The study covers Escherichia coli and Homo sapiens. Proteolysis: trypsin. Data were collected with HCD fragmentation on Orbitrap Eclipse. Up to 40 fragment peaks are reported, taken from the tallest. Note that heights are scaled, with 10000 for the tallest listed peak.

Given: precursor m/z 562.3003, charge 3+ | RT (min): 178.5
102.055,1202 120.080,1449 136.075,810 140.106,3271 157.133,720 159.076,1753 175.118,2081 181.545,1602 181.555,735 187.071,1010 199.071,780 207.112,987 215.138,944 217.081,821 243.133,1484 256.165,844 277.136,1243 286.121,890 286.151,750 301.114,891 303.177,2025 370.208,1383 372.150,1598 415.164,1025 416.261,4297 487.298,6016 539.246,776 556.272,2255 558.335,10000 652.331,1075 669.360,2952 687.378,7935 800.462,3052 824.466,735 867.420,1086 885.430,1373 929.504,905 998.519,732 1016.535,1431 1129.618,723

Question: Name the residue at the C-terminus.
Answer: Arginine, i.e. R.

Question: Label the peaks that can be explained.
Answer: 102.055 -> imm(E), 159.076 -> a2, 175.118 -> y1, 187.071 -> b2, 199.071 -> int(SE-H2O), 215.138 -> int(EL-CO), 217.081 -> int(SE), 243.133 -> int(EL), 256.165 -> int(AK[Propionyl]), 286.151 -> y2-NH3, 301.114 -> b3, 303.177 -> y2, 370.208 -> int(NAK[Propionyl]), 372.150 -> b4, 416.261 -> y3, 487.298 -> y4, 539.246 -> b5-NH3, 556.272 -> b5, 558.335 -> y5, 652.331 -> b6-NH3, 669.360 -> b6, 687.378 -> y6, 800.462 -> y7, 867.420 -> b8-H2O, 885.430 -> b8, 929.504 -> y8, 998.519 -> b9, 1016.535 -> y9, 1129.618 -> y10

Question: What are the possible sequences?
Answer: DANAK[Propionyl]LSELEAALQR
Estimated confidence: 90%
Alternatives: none in contention